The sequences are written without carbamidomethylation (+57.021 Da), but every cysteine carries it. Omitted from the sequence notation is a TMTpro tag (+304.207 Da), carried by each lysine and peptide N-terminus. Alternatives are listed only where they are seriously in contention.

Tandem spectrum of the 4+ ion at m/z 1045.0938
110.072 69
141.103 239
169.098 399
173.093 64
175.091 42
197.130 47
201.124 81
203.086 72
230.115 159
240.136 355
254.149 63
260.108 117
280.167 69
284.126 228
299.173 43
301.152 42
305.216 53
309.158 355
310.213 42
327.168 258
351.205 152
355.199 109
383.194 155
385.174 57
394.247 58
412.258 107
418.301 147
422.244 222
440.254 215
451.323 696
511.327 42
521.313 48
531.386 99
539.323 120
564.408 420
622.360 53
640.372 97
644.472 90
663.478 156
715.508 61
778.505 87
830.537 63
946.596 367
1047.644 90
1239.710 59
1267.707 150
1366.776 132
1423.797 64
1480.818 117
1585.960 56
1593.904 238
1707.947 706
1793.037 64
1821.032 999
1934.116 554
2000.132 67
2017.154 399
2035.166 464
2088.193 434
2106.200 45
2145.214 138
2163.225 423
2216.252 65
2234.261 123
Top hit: LLLADENGHVGGINLLTAGAMAGVPAASLVTPADVIK
Posterior probability: 99%
Also possible: none
Chemical formula: C174[13C]14H316N44[15N]4O55S
Calculated mass: 4176.3477 Da
Precursor error: -0.4 ppm
Explained intensity: 87%
Cleavages seen: 24 of 36
From protein: Electrogenic aspartate/glutamate antiporter SLC25A12, mitochondrial (Slc25a12, F1LX07)
Protein positions: 506-542
Residues the ladder does not order: E6-H9, M21-V24, P25-V30, P32-A33
Fragment matches: 110.072 imm H, 141.103 internal-PA-CO, 169.098 internal-PA, 173.093 internal-TA, 175.091 internal-AM-CO, 197.130 internal-VP, 201.124 internal-SL, 203.086 internal-AM, 230.115 internal-TAG, 240.136 internal-PAA, 260.108 internal-GAM, 284.126 internal-PAD, 301.152 internal-TAGA, 305.216 cleaved tag, 327.168 internal-PAAS, 383.194 internal-PADV, 385.174 internal-TPAD, 418.301 b1, 440.254 internal-PAASL, 451.323 y1, 531.386 b2, 539.323 internal-PAASLV, 564.408 y2, 644.472 b3, 663.478 y3, 715.508 b4, 778.505 y4, 830.537 b5, 946.596 y6, 1047.644 y7, 1239.710 a9, 1267.707 b9, 1366.776 b10, 1423.797 b11, 1480.818 b12, 1585.960 y13, 1593.904 b13, 1707.947 b14, 1793.037 a15, 1821.032 b15, 1934.116 b16, 2017.154 b17-H2O, 2035.166 b17, 2088.193 b18-H2O, 2106.200 b18, 2145.214 b19-H2O, 2163.225 b19, 2216.252 b20-H2O, 2234.261 b20

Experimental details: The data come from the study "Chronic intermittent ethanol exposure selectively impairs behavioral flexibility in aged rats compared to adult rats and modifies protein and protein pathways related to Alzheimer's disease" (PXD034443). The specimen is from Rattus norvegicus. Sample details: material: hippocampus; time: aged (70 weeks old at start); tmt mix: ethanol gavage and water gavage rats; fraction: 16. Digested with trypsin. The data come from Q Exactive HF.